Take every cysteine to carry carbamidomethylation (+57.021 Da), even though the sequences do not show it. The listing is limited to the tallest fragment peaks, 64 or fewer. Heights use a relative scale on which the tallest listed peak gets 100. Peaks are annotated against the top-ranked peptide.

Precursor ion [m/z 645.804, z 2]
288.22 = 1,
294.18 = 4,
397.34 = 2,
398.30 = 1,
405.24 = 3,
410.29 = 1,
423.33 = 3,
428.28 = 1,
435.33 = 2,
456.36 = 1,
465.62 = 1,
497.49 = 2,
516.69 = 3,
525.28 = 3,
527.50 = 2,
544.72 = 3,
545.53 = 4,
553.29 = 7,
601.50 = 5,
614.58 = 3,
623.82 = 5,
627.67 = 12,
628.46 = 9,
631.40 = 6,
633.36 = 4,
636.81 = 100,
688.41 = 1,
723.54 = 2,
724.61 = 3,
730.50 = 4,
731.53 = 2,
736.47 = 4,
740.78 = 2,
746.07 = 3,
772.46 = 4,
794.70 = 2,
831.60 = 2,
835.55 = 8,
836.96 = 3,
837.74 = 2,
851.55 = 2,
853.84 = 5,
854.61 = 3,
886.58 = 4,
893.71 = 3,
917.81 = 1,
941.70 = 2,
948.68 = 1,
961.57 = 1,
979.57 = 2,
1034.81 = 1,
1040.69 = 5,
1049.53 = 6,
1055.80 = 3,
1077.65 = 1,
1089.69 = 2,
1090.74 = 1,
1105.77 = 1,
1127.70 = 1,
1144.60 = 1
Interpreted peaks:
y2: 294.18
y3: 423.33
y8²⁺: 525.28
b5-NH3: 631.40
prec-H2O²⁺: 636.81
y6: 772.46
b7-NH3: 851.55
y7: 886.58
b8-H2O: 979.57
y8: 1049.53
Proposed sequence: QLYNEGYEFK
Reliability: very strong
Matched intensity: 48%
Bonds covered: 5 of 9
From protein: Uncharacterized protein (NWMN_0575, A0A0H3K6J3)
Organism: Staphylococcus aureus
Stretches of unproven order: Q1-L2, E5-Y7, F9-K10

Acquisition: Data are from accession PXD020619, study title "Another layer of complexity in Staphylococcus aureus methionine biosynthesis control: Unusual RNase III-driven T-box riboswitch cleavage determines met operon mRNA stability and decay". Biological source: Staphylococcus aureus subsp. aureus str. Newman. Sample conditions: strain: Newman; material: cells; medium: chemically defined medium without methionine; treatment: methionine addition after methionine deprivation; dose: 10 mM methionine. Digestion: trypsin. MS2 resolution: low (0.5 m/z tolerance).